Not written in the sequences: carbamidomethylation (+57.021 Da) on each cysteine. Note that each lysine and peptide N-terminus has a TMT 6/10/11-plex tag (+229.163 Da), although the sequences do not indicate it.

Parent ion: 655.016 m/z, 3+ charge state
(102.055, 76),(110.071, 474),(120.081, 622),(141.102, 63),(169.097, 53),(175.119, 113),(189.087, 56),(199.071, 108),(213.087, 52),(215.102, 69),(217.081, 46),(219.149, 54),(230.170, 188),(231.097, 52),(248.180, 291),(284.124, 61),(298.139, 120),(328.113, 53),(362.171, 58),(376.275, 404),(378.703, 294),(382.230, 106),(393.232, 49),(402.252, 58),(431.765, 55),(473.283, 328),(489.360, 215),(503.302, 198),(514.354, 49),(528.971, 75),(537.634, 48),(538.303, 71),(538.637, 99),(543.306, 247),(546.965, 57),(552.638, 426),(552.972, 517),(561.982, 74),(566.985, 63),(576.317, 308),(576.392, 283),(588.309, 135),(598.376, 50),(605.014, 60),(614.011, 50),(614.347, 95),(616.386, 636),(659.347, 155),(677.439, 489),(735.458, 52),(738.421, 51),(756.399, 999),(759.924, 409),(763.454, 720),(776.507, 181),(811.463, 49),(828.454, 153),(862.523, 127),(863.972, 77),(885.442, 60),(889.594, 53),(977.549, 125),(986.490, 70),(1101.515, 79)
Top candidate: TATLFVDTEPADAQVR
Estimated confidence: very strong, 99%
Modified residues: only the fixed ones
Elemental formula: C83[13C]4H140N21[15N]O29
Monoisotopic mass: 1962.0261 Da
Intensity explained: 51%
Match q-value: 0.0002
Stretches of unproven order: T1-A2, A13-V15
Matched peaks: 756.399 y7 | 763.454 b5 | 616.386 b4 | 120.081 imm. F | 473.283 y4 | 378.703 y7^2 | 503.302 b3 | 230.170 intact tag | 659.347 y6 | 588.309 y5 | 862.523 b6 | 977.549 b7 | 298.139 int. EPA | 175.119 y1 | 199.071 int. DT-H2O | 1101.515 y10 | 102.055 imm. E | 986.490 y9 | 215.102 int. VD | 141.102 int. PA-CO | 284.124 int. PAD | 885.442 y8 | 362.171 int. FVD | 402.252 b2 | 189.087 int. DT-CO | 169.097 int. PA | 735.458 a5 | 213.087 int. TE-H2O | 231.097 int. TE | 598.376 b4-H2O | 217.081 int. DT

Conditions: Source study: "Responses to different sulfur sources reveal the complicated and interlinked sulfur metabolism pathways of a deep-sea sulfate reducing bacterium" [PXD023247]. The sample was obtained from Oceanidesulfovibrio marinus. The sample: run type: fraction series; strain: CS1; material: cells. enzyme=trypsin. Acquired on Q Exactive Plus with HCD.